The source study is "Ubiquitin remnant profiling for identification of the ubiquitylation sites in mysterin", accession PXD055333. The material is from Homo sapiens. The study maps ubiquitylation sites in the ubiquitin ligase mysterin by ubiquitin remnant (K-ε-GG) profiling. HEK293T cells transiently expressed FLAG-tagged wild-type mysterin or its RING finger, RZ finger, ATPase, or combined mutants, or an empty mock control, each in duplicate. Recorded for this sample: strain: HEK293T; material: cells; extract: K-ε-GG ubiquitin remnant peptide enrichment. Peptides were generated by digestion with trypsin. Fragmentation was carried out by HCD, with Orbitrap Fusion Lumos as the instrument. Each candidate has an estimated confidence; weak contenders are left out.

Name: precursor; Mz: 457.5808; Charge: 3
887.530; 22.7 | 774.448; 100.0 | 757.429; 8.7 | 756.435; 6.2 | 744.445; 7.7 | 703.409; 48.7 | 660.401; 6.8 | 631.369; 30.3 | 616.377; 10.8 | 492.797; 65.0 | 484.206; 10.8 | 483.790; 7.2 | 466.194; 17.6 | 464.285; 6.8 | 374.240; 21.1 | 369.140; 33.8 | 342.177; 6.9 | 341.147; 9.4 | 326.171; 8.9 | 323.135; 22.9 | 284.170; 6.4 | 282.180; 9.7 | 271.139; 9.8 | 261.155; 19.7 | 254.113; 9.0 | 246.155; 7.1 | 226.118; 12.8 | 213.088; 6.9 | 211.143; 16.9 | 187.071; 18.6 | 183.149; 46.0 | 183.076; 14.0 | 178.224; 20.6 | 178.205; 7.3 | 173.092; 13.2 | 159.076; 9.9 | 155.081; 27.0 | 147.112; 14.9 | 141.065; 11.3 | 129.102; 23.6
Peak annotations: 129.102 = y1-H2O | 141.065 = int(AS-H2O) | 147.112 = y1 | 159.076 = int(AS) | 173.092 = a2 | 183.076 = b2-H2O | 183.149 = int(PL-CO) | 187.071 = int(AD) | 211.143 = int(PL) | 213.088 = int(DP) | 254.113 = b3-H2O | 261.155 = y2 | 282.180 = int(PLA) | 326.171 = int(DPL) | 369.140 = b4-H2O | 374.240 = y3 | 466.194 = b5-H2O | 483.790 = y8-H2O++ | 484.206 = b5 | 492.797 = y8++ | 616.377 = y4 | 703.409 = y5 | 756.435 = y6-H2O | 774.448 = y6 | 887.530 = y7
Ranking:
* EAADPLASK[GG]LNK	very strong
Modified residues: a diglycine remnant of ubiquitin on K9
Elemental formula: C58H99N17O21
Calculated monoisotopic mass: 1369.7201 Da
Mass error: +0.3 ppm
Cleavages seen: 8 of 11
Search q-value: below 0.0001
Measured neutral mass: 1369.721 Da
Residues whose order the peaks leave open: E1-D4